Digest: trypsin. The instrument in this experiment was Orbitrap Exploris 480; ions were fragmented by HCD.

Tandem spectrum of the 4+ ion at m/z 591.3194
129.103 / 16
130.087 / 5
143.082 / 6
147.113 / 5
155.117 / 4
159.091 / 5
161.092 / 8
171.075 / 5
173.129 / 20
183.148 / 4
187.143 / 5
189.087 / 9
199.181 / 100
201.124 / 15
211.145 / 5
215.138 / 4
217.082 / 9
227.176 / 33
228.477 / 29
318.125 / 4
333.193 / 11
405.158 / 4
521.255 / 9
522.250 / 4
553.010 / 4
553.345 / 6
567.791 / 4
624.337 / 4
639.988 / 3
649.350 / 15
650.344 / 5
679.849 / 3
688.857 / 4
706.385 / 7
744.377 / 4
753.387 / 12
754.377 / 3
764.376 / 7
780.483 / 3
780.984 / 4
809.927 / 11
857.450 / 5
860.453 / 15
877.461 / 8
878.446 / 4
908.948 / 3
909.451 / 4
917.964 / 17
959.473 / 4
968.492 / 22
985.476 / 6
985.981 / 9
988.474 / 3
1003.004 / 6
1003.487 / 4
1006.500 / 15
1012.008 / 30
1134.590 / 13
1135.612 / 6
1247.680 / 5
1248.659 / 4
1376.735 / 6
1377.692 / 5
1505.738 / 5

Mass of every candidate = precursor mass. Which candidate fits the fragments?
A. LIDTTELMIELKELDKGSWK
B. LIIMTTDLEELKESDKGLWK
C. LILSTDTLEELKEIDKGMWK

The peptide is LILSTDTLEELKEIDKGMWK (C).

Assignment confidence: almost certain, 99%
Assigned peaks:
mz,ion
199.181,a2
227.176,b2
1012.008,y17^2+
968.492,y16^2+
173.129,int. LS-CO
917.964,y15^2+
129.103,y1-H2O
860.453,y14^2+
1006.500,y8
201.124,int. LS
649.350,y5
1134.590,y9
753.387,y12^2+
809.927,y13^2+
333.193,y2
189.087,int. ST
217.082,int. TD
521.255,y4
161.092,int. ST-CO
877.461,y7
764.376,y6
1003.004,y17-H2O^2+
1376.735,y11
1247.680,y10
130.087,y1-NH3
147.113,y1
171.075,int. ST-H2O
187.143,int. TL-CO
159.091,imm(W)
857.450,b15^2+
909.451,y15-NH3^2+
1003.487,y17-NH3^2+
318.125,int. MW
215.138,int. TL
624.337,y10^2+
744.377,y12-H2O^2+
688.857,y11^2+
405.158,int. STDT
959.473,y16-H2O^2+
908.948,y15-H2O^2+